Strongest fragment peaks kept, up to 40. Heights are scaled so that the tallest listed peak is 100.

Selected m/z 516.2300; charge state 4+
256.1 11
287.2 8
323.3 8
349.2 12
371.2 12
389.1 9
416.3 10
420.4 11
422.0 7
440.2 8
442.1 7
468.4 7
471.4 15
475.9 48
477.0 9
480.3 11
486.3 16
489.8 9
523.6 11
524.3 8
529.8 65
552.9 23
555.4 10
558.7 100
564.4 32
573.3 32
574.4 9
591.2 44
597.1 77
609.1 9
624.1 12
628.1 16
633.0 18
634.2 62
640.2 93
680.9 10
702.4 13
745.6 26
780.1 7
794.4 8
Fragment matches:
m/z 349.2: y3 +SSR
m/z 486.3: y4 +H
m/z 573.3: y5 +S
m/z 702.4: y6 +E
m/z 420.4: y7²⁺ +H
m/z 564.4: y10²⁺ +SSN
m/z 633.0: y11²⁺ +H
m/z 529.8: y14³⁺ +PPK
m/z 558.7: y15³⁺ +S
m/z 597.1: y16³⁺ +D
m/z 640.2: y17³⁺ +E
m/z 389.1: b4
m/z 680.9: b13²⁺
m/z 256.1: b3-H2O
m/z 287.2: y5²⁺ or b6²⁺
m/z 555.4: b11²⁺ or y10-H2O²⁺
m/z 745.6: y13²⁺ or b14²⁺
m/z 574.4: y5 isotope
ID: GSEDSPPKHSSNHESHSSR 99%
Modifications: none
Formula: C81H124N30O34
Calculated monoisotopic mass: 2060.8896 Da
Precursor mass error: +0.6 ppm
Share of listed intensity explained: 61%
Cleavages seen: 11 of 18
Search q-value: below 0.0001
Observed mass: 2060.891 Da
Order not shown by the fragments: G1-S2, P6-K8, S10-N12, S17-R19

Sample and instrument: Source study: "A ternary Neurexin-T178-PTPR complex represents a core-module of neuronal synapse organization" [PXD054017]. Species in the dataset: Mus musculus and Rattus norvegicus. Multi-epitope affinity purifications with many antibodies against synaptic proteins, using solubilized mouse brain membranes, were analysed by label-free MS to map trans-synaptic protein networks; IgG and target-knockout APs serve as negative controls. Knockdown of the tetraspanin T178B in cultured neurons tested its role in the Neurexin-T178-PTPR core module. Sample details: material: brain membrane fraction; treatment: affinity purification with anti-NRX1A; method: Orbitrap Elite, CID top10. Digested with trypsin. Fragment m/z values are accurate only to about 0.5.